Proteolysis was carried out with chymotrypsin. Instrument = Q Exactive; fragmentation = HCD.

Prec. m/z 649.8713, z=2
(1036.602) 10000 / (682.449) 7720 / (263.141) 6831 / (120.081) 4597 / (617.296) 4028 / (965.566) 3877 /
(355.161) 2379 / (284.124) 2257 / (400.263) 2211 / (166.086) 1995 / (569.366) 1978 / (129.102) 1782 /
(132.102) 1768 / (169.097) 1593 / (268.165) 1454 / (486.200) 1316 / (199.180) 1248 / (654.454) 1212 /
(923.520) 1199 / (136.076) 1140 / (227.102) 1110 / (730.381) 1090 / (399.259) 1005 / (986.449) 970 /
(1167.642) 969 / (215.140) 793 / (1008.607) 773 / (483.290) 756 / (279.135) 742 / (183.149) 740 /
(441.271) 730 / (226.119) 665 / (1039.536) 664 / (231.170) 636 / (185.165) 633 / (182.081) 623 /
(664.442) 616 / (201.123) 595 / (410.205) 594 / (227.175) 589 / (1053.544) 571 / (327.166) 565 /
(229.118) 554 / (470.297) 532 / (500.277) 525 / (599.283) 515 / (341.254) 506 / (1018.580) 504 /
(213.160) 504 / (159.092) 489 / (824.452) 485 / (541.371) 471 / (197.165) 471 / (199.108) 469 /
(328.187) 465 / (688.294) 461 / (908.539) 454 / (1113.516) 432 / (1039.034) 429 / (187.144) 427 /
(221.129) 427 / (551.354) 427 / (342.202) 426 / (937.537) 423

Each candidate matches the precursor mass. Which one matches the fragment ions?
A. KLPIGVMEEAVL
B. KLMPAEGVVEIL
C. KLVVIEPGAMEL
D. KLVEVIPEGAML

KLVEVIPEGAML, listed as D.

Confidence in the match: 99%
Assignments:
132.102: y1
185.165: internal LV-CO
199.108: internal PE-CO
201.123: internal VE-CO
213.160: internal LV
227.102: internal PE
229.118: internal VE
263.141: y2
284.124: internal PEG
328.187: internal VEV
341.254: b3
342.202: internal LVE
355.161: internal PEGA
441.271: internal LVEV
470.297: b4
483.290: b9++
486.200: internal PEGAM
541.371: a5
551.354: b5-H2O
569.366: b5
599.283: y6-H2O
617.296: y6
654.454: a6
664.442: b6-H2O
682.449: b6
730.381: y7
908.539: b8
965.566: b9
1008.607: a10
1036.602: b10
1167.642: b11